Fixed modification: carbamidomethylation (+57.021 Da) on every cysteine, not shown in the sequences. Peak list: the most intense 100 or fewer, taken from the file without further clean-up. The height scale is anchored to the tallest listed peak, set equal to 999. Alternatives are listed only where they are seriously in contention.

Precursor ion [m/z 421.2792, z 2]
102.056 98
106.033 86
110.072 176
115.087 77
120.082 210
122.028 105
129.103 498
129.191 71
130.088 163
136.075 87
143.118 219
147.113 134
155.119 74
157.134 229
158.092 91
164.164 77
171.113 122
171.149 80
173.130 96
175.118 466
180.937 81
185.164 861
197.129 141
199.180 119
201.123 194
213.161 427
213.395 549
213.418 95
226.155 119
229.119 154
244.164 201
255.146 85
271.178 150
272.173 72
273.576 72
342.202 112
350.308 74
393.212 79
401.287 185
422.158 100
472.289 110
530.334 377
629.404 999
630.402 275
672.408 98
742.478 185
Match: VLVELLR
How sure: confident
PTMs: none | Chemical formula: C39H72N10O10 | Calculated mass: 840.5433 Da | Precursor error: +0.7 ppm | Explained intensity: 50% | Observed mass: 840.544 Da | Order not fixed by the main ion series: none
Peak identities: E immonium = 102.056, y(1)-NH3 = 158.092, y(1) = 175.118, a(2) = 185.164, internal VE-CO = 201.123, b(2) = 213.161, internal VE = 229.119, y(2)-NH3 = 271.178, internal LVE = 342.202, y(3) = 401.287, y(4) = 530.334, y(5) = 629.404, y(5) isotope = 630.402, y(6) = 742.478

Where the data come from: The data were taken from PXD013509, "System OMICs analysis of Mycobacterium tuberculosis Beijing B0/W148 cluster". The sample was prepared from Mycobacterium tuberculosis. Conditions of this sample: material: cells; medium: Middlebrook 7H9 with OADC; extract: whole-cell lysate, in-gel trypsin digest. Enzyme used for proteolysis: trypsin. Which instrument? Q Exactive.